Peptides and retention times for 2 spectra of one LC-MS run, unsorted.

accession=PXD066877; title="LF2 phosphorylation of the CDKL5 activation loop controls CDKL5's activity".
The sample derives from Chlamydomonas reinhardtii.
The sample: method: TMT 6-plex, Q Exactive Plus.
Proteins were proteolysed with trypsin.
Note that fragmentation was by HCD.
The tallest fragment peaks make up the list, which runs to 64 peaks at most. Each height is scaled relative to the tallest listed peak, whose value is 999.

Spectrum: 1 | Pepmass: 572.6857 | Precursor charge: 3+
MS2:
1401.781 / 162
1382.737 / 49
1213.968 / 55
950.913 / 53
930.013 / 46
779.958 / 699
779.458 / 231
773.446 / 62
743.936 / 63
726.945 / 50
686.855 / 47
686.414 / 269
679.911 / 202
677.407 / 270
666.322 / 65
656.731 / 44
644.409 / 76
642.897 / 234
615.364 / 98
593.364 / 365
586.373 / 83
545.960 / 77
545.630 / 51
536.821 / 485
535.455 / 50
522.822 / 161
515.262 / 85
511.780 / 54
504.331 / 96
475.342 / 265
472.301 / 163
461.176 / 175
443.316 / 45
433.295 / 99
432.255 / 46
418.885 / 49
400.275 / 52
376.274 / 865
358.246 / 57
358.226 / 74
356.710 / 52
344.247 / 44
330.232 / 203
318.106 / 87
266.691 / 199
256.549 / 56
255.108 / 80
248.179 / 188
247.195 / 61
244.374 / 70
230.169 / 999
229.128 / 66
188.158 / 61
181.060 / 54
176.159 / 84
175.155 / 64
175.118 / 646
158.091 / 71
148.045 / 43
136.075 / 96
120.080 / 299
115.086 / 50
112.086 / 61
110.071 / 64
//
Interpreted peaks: 175.118 is y1 +R | 432.255 is y4 +SVA | 644.409 is y6 +IV | 773.446 is y7 +E | 679.911 is y10²⁺ +K[TMT6plex]VE | 358.226 is b1 +[TMT6plex]-Q | 358.246 is b2²⁺ +K[TMT6plex] | 472.301 is b4²⁺ +VE | 536.821 is b5²⁺ +E | 593.364 is b6²⁺ +I | 642.897 is b7²⁺ +V | 686.414 is b8²⁺ +S | 158.091 is y1-NH3 | 229.128 is y2-NH3 | 677.407 is b8-H2O²⁺ | 726.945 is b9-H2O²⁺ | 330.232 is a1 | 586.373 is internal K[TMT6plex]VE | 112.086 is imm. R-NH3 | 230.169 is tag ion
Call: [TMT6plex]-QK[TMT6plex]VEEIVSVAR, very high
Elution time: 165.0 minutes

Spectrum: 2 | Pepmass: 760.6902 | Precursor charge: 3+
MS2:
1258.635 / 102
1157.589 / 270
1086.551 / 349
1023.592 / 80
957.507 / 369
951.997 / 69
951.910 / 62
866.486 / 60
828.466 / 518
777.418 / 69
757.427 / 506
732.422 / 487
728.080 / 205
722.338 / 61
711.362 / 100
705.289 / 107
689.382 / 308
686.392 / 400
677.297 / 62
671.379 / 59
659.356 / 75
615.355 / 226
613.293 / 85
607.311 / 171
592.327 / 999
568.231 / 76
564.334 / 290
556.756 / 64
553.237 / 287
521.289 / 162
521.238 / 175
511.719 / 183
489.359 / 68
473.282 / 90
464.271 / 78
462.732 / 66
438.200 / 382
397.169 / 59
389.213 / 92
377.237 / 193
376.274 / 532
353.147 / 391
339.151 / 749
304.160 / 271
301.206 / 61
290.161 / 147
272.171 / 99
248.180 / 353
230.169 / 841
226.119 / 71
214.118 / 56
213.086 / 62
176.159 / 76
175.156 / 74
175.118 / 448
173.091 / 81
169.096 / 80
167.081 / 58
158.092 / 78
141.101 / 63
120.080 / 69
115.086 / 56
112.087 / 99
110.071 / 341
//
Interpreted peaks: 175.118 is y1 +R | 473.282 is y4 +AVQ | 615.355 is y6 +AA | 686.392 is y7 +A | 757.427 is y8 +A | 828.466 is y9 +A | 957.507 is y10 +E | 1086.551 is y11 +E | 1157.589 is y12 +A | 1258.635 is y13 +T | 397.169 is b1 +[TMT6plex]-S[Phospho] | 568.231 is b4 +GGG | 705.289 is b5 +H | 353.147 is b5²⁺ | 438.200 is b7²⁺ +LG | 511.719 is b8²⁺ +M[Oxidation] | 158.092 is y1-NH3 | 607.311 is b5-H3PO4 | 304.160 is b5-H3PO4²⁺ | 777.418 is b7-H3PO4 | 389.213 is b7-H3PO4²⁺ | 462.732 is b8-H3PO4²⁺ | 553.237 is b9-H2O²⁺ | 613.293 is b11-H3PO4²⁺ | 677.297 is a5 | 173.091 is internal TA | 214.118 is internal AAA | 110.071 is imm. H | 112.087 is imm. R-NH3 | 230.169 is tag ion
Call: [TMT6plex]-S[Phospho]GGGHLGM[Oxidation]TAEEAAAAAAVQR, very high
Elution time: 172.5 minutes